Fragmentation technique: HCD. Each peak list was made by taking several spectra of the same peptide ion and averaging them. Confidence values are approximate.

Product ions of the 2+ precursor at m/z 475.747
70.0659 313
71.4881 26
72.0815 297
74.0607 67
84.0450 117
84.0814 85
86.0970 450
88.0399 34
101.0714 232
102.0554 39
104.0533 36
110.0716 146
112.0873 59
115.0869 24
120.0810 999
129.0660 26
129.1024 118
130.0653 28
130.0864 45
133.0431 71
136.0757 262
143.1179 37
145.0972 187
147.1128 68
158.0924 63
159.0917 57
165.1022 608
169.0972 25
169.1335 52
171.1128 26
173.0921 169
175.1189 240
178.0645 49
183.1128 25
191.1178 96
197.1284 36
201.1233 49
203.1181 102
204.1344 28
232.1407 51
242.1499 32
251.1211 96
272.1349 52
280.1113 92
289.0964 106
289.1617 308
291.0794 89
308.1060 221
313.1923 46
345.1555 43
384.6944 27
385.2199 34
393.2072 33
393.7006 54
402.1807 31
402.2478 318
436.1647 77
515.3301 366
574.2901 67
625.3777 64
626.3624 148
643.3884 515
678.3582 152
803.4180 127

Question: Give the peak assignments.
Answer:
175.1189	y1
232.1407	y2
289.1617	y3
402.2478	y4
515.3301	y5
643.3884	y6
803.4180	y7
308.1060	b2
436.1647	b3
158.0924	y1-NH3
272.1349	y3-NH3
385.2199	y4-NH3
626.3624	y6-NH3
393.7006	y7-NH3²⁺
280.1113	a2
143.1179	internal-LG-CO
171.1128	internal-LG
242.1499	internal-QL
289.0964	internal-C[Carbamidomethyl]Q
402.1807	internal-C[Carbamidomethyl]QL
84.0450	Q-NH3 immonium
86.0970	L/I immonium
101.0714	Q immonium
112.0873	R-NH3 immonium
120.0810	F immonium
133.0431	C(cam) immonium

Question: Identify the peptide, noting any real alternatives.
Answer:
* FC[Carbamidomethyl]QLLGGR: 0.99